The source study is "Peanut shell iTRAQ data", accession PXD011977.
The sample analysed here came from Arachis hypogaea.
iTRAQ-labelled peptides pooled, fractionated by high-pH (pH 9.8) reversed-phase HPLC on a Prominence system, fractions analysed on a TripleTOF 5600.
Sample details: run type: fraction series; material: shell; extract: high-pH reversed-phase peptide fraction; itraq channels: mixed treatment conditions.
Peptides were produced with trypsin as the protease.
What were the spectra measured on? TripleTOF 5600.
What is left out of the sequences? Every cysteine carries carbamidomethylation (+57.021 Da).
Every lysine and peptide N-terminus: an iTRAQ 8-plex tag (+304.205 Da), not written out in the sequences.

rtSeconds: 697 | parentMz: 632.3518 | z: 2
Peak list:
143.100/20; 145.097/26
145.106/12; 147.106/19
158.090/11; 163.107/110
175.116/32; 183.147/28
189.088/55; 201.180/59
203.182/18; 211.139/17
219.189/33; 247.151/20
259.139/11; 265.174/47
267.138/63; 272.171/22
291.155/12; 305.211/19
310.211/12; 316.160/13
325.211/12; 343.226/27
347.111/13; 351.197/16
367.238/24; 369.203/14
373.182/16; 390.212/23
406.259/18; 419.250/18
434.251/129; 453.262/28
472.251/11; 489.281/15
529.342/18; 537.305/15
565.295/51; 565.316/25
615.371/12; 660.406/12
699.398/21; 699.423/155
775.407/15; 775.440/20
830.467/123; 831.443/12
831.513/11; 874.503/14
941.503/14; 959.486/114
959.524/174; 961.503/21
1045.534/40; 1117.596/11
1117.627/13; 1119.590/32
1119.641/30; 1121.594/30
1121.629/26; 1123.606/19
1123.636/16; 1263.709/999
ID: EMPIVGGTR, probability 99%
Modified residues: only the fixed ones | Theoretical neutral mass: 1262.6960 Da | Intensity explained: 55% | Bonds covered: 5 of 8 | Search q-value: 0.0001 | Precursor neutral mass: 1262.689 Da | Residues whose order the peaks leave open: P3-I4, G6-T8
Annotation:
1263.709,precursor
699.423,y7
434.251,b1
830.467,y8
565.295,b2
175.116,y1
367.238,int. PIVG
390.212,y4
775.440,b4
406.259,a1
373.182,y4-17
489.281,y5
537.305,a2
874.503,b5
316.160,y3-17
259.139,y2-17
472.251,y5-17
158.090,y1-17